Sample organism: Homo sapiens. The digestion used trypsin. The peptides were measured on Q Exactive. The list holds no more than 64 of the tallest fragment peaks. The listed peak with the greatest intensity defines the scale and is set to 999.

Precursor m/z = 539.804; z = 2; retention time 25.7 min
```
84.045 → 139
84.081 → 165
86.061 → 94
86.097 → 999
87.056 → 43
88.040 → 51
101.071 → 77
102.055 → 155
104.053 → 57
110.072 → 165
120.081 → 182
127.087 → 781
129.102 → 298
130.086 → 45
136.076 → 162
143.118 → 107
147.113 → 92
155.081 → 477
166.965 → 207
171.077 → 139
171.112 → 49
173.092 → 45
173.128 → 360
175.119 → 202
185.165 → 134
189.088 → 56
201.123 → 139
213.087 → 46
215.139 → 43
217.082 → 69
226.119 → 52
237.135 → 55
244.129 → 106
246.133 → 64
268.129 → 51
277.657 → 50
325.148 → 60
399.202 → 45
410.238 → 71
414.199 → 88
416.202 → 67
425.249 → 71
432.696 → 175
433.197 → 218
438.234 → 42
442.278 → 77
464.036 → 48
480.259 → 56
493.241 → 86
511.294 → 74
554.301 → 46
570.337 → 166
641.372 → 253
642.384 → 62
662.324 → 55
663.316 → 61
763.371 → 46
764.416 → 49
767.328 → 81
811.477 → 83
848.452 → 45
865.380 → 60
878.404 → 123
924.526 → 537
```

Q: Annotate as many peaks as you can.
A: 86.097 = immonium L/I | 127.087 = a(2)+ | 143.118 = int(GL-CO) | 155.081 = b(2)+ | 171.077 = int(P(+15.99)G) | 171.112 = int(GL) | 175.119 = y(1)+ | 226.119 = int(GAP) | 268.129 = b(3)+ | 325.148 = b(4)+ | 410.238 = a(5)+ | 425.249 = y(4)-NH3+ | 438.234 = b(5)+ | 442.278 = y(4)+ | 511.294 = y(11)++ | 570.337 = y(6)+ | 641.372 = y(7)+ | 811.477 = y(9)+ | 924.526 = y(10)+

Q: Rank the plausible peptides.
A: GPP(+15.99)GLAGAPGLR
Reliability: 90%

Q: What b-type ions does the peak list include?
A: b2, b3, b4 and b5.

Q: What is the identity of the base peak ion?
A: Assignment for m/z 86.097: immonium L/I, i.e. the immonium ion of leucine or isoleucine.